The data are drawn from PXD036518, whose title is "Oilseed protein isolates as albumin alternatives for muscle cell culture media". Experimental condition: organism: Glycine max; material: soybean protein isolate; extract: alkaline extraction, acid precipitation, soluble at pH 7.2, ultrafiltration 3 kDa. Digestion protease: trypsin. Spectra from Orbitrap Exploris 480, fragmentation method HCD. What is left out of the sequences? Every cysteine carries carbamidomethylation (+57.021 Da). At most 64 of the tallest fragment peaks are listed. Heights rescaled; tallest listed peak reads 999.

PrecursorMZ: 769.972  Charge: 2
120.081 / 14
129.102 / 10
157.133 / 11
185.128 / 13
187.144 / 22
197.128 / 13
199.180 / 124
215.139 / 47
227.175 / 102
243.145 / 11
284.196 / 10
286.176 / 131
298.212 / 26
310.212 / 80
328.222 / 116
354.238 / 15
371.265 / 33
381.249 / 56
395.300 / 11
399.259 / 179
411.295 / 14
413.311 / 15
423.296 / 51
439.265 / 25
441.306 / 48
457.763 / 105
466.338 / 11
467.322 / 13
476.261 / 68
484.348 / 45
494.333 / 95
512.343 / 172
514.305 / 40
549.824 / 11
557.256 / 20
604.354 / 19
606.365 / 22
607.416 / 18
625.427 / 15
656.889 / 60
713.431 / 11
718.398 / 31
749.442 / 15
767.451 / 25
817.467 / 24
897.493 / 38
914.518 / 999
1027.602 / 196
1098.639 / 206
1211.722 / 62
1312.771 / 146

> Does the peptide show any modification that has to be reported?
Nope.

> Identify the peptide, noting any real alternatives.
LITLAIPVNKPGRF [0.99]

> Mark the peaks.
914.518 [y8], 1098.639 [y10], 1027.602 [y9], 399.259 [internal ITLA], 512.343 [b5], 1312.771 [y12], 286.176 [internal TLA], 199.180 [a2], 328.222 [b3], 457.763 [y8++], 227.175 [b2], 494.333 [b5-H2O], 310.212 [b3-H2O], 476.261 [y4], 1211.722 [y11], 656.889 [y12++], 381.249 [internal AIPV], 423.296 [b4-H2O], 441.306 [b4], 215.139 [internal IT], 484.348 [a5], 514.305 [y9++], 897.493 [y8-NH3], 718.398 [y6], 298.212 [internal LAI], 439.265 [internal PVNK], 817.467 [y7], 187.144 [internal IT-CO], 606.365 [y11++], 604.354 [y5], 607.416 [b6-H2O], 413.311 [a4], 625.427 [b6], 120.081 [Imm-F], 197.128 [internal PV], 185.128 [internal LA], 243.145 [internal NK], 713.431 [y13++], 157.133 [internal LA-CO], 549.824 [y10++]